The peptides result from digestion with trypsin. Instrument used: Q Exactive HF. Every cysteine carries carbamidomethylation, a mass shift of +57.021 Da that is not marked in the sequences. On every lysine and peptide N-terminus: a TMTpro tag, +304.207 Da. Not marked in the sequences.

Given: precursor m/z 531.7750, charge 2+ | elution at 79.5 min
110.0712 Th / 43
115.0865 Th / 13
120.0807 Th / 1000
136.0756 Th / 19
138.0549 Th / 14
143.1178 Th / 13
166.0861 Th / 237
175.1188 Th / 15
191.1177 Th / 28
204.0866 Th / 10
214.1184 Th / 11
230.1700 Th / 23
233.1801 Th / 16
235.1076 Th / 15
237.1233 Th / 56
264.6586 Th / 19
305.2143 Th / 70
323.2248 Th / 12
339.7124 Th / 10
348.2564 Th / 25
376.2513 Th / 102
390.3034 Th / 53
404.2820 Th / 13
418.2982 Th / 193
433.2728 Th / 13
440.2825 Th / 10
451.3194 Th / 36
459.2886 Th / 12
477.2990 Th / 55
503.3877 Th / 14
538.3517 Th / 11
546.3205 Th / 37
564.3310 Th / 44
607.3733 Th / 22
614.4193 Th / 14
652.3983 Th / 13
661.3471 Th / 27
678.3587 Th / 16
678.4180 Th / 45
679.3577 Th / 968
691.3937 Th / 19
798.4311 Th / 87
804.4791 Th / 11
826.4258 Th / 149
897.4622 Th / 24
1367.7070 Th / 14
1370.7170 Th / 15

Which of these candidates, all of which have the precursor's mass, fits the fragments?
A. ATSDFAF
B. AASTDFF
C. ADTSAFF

A, i.e. ATSDFAF. Matched fragment ions of the b and y series: 8 for A, 3 for B and 4 for C.

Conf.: near certain, 99%
Fragment annotation: 166.0861 [y(1)], 237.1233 [y(2)], 376.2513 [b(1)], 477.2990 [b(2)], 564.3310 [b(3)], 679.3577 [b(4)], 826.4258 [b(5)], 897.4622 [b(6)], 459.2886 [b(2)-18], 546.3205 [b(3)-18], 661.3471 [b(4)-18], 348.2564 [a(1)], 798.4311 [a(5)], 120.0807 [F immonium], 305.2143 [whole tag]